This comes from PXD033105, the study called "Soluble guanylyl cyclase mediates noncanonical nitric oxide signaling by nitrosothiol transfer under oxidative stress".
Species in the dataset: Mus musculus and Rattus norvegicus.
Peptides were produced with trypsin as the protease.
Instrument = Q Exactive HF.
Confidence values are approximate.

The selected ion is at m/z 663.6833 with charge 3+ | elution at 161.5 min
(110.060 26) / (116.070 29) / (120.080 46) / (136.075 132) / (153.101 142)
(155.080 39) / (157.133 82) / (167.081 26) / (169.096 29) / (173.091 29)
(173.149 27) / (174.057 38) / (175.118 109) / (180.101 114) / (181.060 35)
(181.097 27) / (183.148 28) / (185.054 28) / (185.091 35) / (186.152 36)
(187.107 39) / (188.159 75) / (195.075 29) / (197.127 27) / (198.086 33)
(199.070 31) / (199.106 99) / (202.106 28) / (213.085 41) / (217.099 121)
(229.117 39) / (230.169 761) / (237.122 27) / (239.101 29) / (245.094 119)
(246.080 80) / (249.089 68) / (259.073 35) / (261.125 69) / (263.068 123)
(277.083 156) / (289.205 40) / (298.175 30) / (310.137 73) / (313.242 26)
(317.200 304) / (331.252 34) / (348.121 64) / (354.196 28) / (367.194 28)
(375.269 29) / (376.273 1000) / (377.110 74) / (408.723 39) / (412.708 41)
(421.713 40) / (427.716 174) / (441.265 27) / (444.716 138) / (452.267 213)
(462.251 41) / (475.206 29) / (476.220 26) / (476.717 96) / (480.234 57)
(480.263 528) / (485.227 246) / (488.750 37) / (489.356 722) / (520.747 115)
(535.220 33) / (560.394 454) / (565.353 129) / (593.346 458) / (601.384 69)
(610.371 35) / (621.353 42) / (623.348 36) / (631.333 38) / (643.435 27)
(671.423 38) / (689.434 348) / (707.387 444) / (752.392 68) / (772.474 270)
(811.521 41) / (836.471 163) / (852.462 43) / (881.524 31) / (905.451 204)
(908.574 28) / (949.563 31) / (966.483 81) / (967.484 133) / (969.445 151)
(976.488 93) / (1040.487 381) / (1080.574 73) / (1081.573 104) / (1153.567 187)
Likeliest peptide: (+229.16)-SYLNM(+15.99)DAIM(+15.99)EAIK(+229.16) 0.99
Mods: a TMT 6/10/11-plex tag on the N-terminus, oxidation on M5, oxidation on M9 and a TMT 6/10/11-plex tag on K13
Chemical formula: C81[13C]8H147N17[15N]2O27S2
Monoisotopic mass: 1988.0364 Da
Precursor error: -4.2 ppm
Share of listed intensity explained: 66%
Bond coverage: 11 of 12
Order not fixed by the main ion series: M5-D6
Peak labels: imm. Y (136.075), whole tag (230.169), int M(+15.99)E-CO (249.089), int M(+15.99)E-H2O (259.073), int IM(+15.99) (261.125), int M(+15.99)D (263.068), int M(+15.99)E (277.083), a1 (289.205), b1 (317.200), int M(+15.99)EA (348.121), y1 (376.273), int NM(+15.99)D (377.110), a2 (452.267), b2-H2O (462.251), b2 (480.263), y2 (489.356), y3 (560.394), a3 (565.353), b3 (593.346), y4-H2O (671.423), y4 (689.434), b4 (707.387), y5-CH4SO (772.474), y5 (836.471), b6-CH4SO (905.451), b6 (969.445), b7-CH4SO (976.488), b7 (1040.487), b8 (1153.567)